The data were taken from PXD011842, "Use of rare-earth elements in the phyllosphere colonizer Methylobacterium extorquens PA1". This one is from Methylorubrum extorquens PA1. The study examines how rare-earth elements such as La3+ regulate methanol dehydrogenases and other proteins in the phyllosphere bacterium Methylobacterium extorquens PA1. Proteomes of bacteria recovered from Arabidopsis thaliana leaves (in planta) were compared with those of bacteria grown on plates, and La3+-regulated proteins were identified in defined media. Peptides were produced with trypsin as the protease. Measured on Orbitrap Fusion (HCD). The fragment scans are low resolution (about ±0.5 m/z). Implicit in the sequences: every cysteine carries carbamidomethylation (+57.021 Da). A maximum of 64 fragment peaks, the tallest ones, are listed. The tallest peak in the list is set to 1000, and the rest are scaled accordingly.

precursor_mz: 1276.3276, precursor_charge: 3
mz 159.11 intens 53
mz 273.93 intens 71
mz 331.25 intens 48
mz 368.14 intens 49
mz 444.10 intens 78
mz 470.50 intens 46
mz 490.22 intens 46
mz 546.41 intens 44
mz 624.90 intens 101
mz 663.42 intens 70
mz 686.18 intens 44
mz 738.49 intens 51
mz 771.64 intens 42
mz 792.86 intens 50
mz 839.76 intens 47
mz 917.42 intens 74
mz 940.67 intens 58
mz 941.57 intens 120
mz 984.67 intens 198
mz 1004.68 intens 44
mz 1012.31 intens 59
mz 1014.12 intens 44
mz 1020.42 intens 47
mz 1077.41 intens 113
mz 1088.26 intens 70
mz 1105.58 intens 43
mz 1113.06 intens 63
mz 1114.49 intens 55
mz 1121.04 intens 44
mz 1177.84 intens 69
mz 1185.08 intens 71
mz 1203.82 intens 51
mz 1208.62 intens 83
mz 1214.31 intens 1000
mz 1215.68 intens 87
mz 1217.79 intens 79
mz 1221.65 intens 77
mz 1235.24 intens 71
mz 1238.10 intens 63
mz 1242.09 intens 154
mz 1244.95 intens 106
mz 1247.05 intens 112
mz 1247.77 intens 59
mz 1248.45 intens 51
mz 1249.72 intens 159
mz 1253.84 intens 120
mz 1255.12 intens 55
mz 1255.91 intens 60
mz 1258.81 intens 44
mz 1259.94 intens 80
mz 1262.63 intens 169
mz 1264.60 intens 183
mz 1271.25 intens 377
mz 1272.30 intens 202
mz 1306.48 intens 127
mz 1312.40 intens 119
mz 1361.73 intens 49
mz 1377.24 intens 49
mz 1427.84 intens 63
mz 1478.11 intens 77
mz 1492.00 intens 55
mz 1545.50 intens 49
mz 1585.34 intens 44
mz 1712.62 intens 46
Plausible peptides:
#1 STPGFGITLTNQAGEEAWPITAATFILVHKEAADAAK (0.90)
Formula: C173H268N44O54; Theoretical neutral mass: 3825.9578 Da; Precursor error: +0.8 ppm; Cleavages seen: 7 of 36; Order taken from the database: S1-F5, G6-Q12, A13-G14, E15-A17, W18-V28, H29-E31, D34-K37
What each peak is:
mz 159.11 intens 53 (immonium W)
mz 273.93 intens 71 (unassigned)
mz 331.25 intens 48 (unassigned)
mz 368.14 intens 49 (unassigned)
mz 444.10 intens 78 (unassigned)
mz 470.50 intens 46 (unassigned)
mz 490.22 intens 46 (b5)
mz 546.41 intens 44 (y6)
mz 624.90 intens 101 (unassigned)
mz 663.42 intens 70 (unassigned)
mz 686.18 intens 44 (unassigned)
mz 738.49 intens 51 (unassigned)
mz 771.64 intens 42 (unassigned)
mz 792.86 intens 50 (unassigned)
mz 839.76 intens 47 (unassigned)
mz 917.42 intens 74 (unassigned)
mz 940.67 intens 58 (y9)
mz 941.57 intens 120 (unassigned)
mz 984.67 intens 198 (unassigned)
mz 1004.68 intens 44 (unassigned)
mz 1012.31 intens 59 (unassigned)
mz 1014.12 intens 44 (unassigned)
mz 1020.42 intens 47 (unassigned)
mz 1077.41 intens 113 (y20^2)
mz 1088.26 intens 70 (unassigned)
mz 1105.58 intens 43 (unassigned)
mz 1113.06 intens 63 (unassigned)
mz 1114.49 intens 55 (unassigned)
mz 1121.04 intens 44 (unassigned)
mz 1177.84 intens 69 (unassigned)
mz 1185.08 intens 71 (unassigned)
mz 1203.82 intens 51 (unassigned)
mz 1208.62 intens 83 (unassigned)
mz 1214.31 intens 1000 (unassigned)
mz 1215.68 intens 87 (unassigned)
mz 1217.79 intens 79 (b12)
mz 1221.65 intens 77 (unassigned)
mz 1235.24 intens 71 (unassigned)
mz 1238.10 intens 63 (unassigned)
mz 1242.09 intens 154 (y23^2)
mz 1244.95 intens 106 (unassigned)
mz 1247.05 intens 112 (unassigned)
mz 1247.77 intens 59 (y12-H2O)
mz 1248.45 intens 51 (unassigned)
mz 1249.72 intens 159 (unassigned)
mz 1253.84 intens 120 (unassigned)
mz 1255.12 intens 55 (unassigned)
mz 1255.91 intens 60 (unassigned)
mz 1258.81 intens 44 (unassigned)
mz 1259.94 intens 80 (unassigned)
mz 1262.63 intens 169 (unassigned)
mz 1264.60 intens 183 (unassigned)
mz 1271.25 intens 377 (unassigned)
mz 1272.30 intens 202 (unassigned)
mz 1306.48 intens 127 (unassigned)
mz 1312.40 intens 119 (unassigned)
mz 1361.73 intens 49 (unassigned)
mz 1377.24 intens 49 (unassigned)
mz 1427.84 intens 63 (unassigned)
mz 1478.11 intens 77 (unassigned)
mz 1492.00 intens 55 (unassigned)
mz 1545.50 intens 49 (unassigned)
mz 1585.34 intens 44 (unassigned)
mz 1712.62 intens 46 (b33^2)